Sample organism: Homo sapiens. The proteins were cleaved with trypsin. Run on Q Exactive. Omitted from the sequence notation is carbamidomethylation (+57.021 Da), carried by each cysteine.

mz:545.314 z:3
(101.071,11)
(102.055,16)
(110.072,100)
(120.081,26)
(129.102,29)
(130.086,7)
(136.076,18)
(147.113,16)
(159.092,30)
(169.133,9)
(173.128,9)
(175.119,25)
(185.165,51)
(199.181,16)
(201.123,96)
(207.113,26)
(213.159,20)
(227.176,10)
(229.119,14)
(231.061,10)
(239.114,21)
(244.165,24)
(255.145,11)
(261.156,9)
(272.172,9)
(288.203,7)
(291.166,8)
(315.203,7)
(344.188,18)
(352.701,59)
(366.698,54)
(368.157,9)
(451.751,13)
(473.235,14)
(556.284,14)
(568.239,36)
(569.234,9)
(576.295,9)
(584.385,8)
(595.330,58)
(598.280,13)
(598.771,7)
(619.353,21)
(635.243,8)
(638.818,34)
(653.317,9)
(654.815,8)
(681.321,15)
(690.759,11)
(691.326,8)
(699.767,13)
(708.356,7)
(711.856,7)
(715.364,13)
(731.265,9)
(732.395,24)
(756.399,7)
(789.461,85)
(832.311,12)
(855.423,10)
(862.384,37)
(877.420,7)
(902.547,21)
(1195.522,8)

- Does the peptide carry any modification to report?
  No, none to report.

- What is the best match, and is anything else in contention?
  RLPNNHIGISFIPR
Est. probability: 0.99

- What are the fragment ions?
  110.072 → Imm-H
120.081 → Imm-F
175.119 → y1
255.145 → y2-NH3
272.172 → y2
366.698 → b6^2
451.751 → b8^2
595.330 → b5
619.353 → y5
715.364 → b6-NH3
732.395 → b6
789.461 → y7
902.547 → y8
Likely co-fragmented peptide: NRPTSISWDGLDSGK (3+), giving y1 147.113, y3 291.166, b5 556.284, y6 576.295, y7 691.326, b7 756.399